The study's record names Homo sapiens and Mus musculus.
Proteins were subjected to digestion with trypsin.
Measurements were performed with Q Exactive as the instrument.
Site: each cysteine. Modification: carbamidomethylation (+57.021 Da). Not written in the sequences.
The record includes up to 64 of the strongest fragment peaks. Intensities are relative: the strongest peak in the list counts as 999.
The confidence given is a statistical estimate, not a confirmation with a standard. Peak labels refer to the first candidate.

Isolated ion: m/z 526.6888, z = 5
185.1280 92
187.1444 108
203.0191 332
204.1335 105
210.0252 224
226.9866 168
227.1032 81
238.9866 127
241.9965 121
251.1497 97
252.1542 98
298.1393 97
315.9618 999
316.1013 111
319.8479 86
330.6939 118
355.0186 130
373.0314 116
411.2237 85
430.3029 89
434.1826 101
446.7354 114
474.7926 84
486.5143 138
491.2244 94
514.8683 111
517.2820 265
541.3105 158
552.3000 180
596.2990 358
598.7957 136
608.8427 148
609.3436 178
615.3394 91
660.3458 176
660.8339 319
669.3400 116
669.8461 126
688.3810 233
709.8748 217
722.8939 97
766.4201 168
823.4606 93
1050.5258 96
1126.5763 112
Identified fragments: y7^2 at 446.7354 | y10^2 at 596.2990 | y11^2 at 660.3458 | y12^2 at 709.8748 | y13^2 at 766.4201 | b5 at 541.3105 | b6 at 688.3810
Rank 1: VVRDAFPEAIIVKPSDIFGREDR - good, 90%
Modified residues: none; Formula: C118H189N33O35; Calculated monoisotopic mass: 2628.4024 Da; Intensity explained: 20%; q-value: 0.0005; Species: Homo sapiens; Precursor neutral mass: 2628.408 Da; Order not shown by the fragments: V1-A5, P7-I10, P14-D16, I17-R23